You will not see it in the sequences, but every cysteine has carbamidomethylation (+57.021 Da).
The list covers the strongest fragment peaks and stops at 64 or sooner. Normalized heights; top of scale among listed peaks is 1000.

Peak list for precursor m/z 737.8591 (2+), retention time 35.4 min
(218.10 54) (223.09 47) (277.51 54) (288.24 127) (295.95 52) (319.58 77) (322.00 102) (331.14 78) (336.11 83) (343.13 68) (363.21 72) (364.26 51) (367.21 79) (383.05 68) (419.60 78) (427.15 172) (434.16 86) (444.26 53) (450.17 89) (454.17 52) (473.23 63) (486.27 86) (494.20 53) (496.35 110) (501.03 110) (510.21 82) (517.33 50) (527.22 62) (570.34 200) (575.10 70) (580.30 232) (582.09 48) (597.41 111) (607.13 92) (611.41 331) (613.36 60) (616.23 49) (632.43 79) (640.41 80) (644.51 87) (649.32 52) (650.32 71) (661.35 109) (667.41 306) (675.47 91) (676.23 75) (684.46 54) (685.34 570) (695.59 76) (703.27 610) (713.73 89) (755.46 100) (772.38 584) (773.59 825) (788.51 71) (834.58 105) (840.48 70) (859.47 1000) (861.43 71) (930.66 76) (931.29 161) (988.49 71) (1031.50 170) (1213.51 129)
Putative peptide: LNDTTASPPQSTDK
Estimated probability: 99%
Modifications: none | Theoretical neutral mass: 1473.6947 Da | Precursor error: +6.1 ppm | Intensity explained: 41% | Bonds covered: 8 of 13 | Precursor neutral mass: 1473.704 Da | Order not shown by the fragments: L1-D3, T5-A6, P9-Q10, D13-K14
Labelled peaks: y8 = 859.47, b7 = 703.27, y7 = 772.38, b7-H2O = 685.34, b4-NH3 = 427.15, y10 = 1031.50, b12 = 1213.51, y6 = 675.47, y4 = 450.17, y3 = 363.21, b3 = 343.13, b5-H2O = 527.22, b4 = 444.26, a5 = 517.33, b6 = 616.23

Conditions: Sample species: Leishmania donovani. Sample conditions: strain: HU3; material: promastigote cells; time: mid-logarithmic growth phase; medium: RPMI with 10% fetal bovine serum and hemin. The enzyme used for digestion was trypsin. Mass spectrometer used: LTQ Orbitrap Velos. The fragment scans are low resolution (about ±0.5 m/z).